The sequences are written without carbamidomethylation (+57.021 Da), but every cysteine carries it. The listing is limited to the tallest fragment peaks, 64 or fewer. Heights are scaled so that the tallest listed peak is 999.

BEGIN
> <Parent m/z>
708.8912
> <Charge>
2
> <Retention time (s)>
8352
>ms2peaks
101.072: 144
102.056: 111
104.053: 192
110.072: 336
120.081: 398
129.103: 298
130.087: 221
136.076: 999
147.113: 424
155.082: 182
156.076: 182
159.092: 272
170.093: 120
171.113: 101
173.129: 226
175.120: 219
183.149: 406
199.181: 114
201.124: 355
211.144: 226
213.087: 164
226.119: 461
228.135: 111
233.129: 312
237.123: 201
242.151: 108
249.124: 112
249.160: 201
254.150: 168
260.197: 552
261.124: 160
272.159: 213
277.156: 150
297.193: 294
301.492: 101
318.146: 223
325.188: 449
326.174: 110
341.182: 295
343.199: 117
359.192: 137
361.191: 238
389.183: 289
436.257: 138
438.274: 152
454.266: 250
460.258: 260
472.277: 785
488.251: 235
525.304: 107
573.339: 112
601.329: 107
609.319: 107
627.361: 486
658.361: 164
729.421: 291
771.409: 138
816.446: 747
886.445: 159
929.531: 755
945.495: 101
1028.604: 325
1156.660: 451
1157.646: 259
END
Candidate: YPGAVLSGSLPDLK
Posterior probability: 99%
PTMs: none
Molecular formula: C65H105N15O20
Precursor mass error: +1.3 ppm
Matched intensity: 69%
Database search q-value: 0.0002
Source protein: Vacuolar protein sorting 13 homolog D (VPS13D, A0A8V0ZAE9)
Species: Gallus gallus
Measured neutral mass: 1415.768 Da
Assigned peaks:
* 129.103 = y1-H2O
* 130.087 = y1-NH3
* 136.076 = immonium Y
* 147.113 = y1
* 155.082 = int. PG
* 171.113 = int. AV
* 173.129 = int. LS-CO
* 183.149 = int. LP-CO
* 201.124 = int. LS
* 211.144 = int. LP
* 213.087 = int. PD
* 226.119 = int. PGA
* 228.135 = int. GAV
* 233.129 = a2
* 260.197 = y2
* 261.124 = b2
* 318.146 = b3
* 325.188 = int. PGAV
* 326.174 = int. LPD
* 361.191 = a4
* 389.183 = b4
* 438.274 = int. PGAVL
* 454.266 = y4-H2O
* 460.258 = a5
* 472.277 = y4
* 488.251 = b5
* 525.304 = int. PGAVLS
* 573.339 = a6
* 601.329 = b6
* 627.361 = y13(2+)
* 729.421 = y7
* 816.446 = y8
* 929.531 = y9
* 1028.604 = y10
* 1156.660 = y12

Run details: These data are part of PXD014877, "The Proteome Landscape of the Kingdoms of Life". Recorded for this sample: organism: Gallus gallus; fraction: high-pH fraction 7. Proteolytic enzyme: trypsin. Acquisition details: instrument Q Exactive, fragmentation HCD.